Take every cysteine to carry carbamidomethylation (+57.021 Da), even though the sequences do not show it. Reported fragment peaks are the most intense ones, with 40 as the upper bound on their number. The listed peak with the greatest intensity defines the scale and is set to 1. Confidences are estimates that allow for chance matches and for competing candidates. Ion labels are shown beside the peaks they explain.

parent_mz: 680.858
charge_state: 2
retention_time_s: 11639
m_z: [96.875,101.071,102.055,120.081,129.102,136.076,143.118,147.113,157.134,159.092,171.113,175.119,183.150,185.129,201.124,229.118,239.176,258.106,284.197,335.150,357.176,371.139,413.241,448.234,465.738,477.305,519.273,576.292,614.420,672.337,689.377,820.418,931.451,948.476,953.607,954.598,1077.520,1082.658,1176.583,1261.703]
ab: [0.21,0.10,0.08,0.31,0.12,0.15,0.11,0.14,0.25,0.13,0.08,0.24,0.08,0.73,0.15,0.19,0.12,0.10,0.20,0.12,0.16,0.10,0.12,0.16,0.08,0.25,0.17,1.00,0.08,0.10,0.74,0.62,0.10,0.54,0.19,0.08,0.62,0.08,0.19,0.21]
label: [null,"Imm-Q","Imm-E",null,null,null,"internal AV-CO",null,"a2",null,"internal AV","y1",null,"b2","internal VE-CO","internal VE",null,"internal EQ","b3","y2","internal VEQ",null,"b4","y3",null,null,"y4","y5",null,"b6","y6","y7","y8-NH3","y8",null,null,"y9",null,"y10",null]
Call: LAVEQMLGALCR (very high, 99%)
PTMs: only the fixed ones
Formula: C57H101N17O17S2
Theoretical neutral mass: 1359.7003 Da
Share of listed intensity explained: 74%
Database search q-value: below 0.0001
Order not shown by the fragments: L1-A2

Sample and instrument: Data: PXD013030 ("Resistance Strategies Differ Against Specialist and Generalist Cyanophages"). Digested with trypsin. The spectra come from Q Exactive, and fragmentation was by HCD.